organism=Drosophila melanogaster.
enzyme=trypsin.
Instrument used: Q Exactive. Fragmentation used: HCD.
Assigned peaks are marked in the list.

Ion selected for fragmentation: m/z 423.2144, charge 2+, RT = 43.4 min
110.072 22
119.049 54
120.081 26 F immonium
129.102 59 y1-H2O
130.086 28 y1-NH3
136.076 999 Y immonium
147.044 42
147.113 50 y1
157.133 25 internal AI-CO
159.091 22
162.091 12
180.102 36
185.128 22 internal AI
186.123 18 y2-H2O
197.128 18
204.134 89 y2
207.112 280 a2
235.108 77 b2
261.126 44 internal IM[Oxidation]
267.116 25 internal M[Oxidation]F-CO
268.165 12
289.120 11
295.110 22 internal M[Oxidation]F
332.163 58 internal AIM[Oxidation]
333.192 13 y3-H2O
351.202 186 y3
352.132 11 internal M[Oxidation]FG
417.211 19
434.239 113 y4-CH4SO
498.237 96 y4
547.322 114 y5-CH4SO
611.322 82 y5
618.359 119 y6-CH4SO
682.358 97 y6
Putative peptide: YAIM[Oxidation]FGK
Conf.: 99%
Monoisotopic mass: 844.4153 Da; Precursor mass error: -1.3 ppm; Share of listed intensity explained: 91%; Backbone bonds with an ion: 6 of 6; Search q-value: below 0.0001; Protein match: FACT complex subunit spt16 (dre4, Q8IRG6); Location: 732-738; Residues the ladder does not order: none